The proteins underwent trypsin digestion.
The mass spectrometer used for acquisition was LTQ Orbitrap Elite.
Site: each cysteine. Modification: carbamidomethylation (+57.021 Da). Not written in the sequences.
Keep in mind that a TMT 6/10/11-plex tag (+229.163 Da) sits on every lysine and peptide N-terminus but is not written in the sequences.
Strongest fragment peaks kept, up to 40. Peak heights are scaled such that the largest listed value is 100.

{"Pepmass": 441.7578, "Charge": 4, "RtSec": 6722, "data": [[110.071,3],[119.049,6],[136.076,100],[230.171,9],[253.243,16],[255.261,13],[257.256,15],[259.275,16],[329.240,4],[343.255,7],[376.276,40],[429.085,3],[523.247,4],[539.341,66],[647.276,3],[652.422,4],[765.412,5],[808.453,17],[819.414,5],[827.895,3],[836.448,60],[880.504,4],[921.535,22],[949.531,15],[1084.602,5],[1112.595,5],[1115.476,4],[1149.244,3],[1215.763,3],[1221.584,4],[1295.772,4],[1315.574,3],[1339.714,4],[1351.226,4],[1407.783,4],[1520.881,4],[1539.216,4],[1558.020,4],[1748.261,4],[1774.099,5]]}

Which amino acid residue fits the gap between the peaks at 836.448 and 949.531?
Difference 113.083, in line with leucine or isoleucine (L/I) (residue mass 113.084).

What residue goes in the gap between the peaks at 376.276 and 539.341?
It works out to 163.065, which fits tyrosine (Y) (residue mass 163.063).

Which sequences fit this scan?
RESYAIYIYK
Match confidence: 99%

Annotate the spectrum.
136.076 → immonium Y
539.341 → y2
836.448 → b5
376.276 → y1
921.535 → a6
808.453 → a5
949.531 → b6
230.171 → cleaved tag
1112.595 → b7
819.414 → b5-NH3
1084.602 → a7
765.412 → b4
652.422 → y3

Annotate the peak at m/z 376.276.
That's y1 at m/z 376.276, in other words the last residue (K), charge 1+.

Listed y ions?
y1, y2 and y3.

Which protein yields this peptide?
Histone H2B (H2B, Q6WV85), residues 33 to 42.

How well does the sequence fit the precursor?
The calculated value is m/z 441.7579, and the resulting error is -0.1 ppm.